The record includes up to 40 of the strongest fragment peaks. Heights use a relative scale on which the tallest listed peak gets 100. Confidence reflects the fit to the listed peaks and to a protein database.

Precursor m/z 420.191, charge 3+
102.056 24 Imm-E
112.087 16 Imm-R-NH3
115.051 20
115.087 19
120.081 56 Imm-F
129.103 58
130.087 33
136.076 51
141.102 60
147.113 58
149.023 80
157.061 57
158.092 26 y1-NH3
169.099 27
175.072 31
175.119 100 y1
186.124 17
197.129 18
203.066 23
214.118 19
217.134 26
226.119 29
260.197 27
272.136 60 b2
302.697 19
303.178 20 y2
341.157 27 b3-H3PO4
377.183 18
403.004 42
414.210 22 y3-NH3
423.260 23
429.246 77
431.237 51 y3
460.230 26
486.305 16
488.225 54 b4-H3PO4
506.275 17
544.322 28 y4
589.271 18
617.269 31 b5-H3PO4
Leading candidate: RDS(+79.97)FEIQQR
Confidence: 0.99
Modified residues: phosphorylation on S3
Elemental formula: C49H80N17O20P
Monoisotopic mass: 1257.5503 Da
Intensity explained: 36%
Cleavages seen: 5 of 8
From protein: Involucrin repeat protein (NCU02793, V5IRA6)
Organism: Neurospora crassa
Observed mass: 1257.551 Da
Stretches of unproven order: R1-D2, S3-E5

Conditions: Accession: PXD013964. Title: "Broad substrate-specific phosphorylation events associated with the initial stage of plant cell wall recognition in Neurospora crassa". Taxon: Neurospora crassa. Sample conditions: strain: FGSC 2489; genotype: wild type; medium: Vogel's salts, pre-grown on 2% sucrose; treatment: glucomannodextrins; dose: 2 mM; time: 2 minute; extract: IMAC phosphopeptide enrichment. The peptides result from digestion with trypsin. Source instrument: Q Exactive.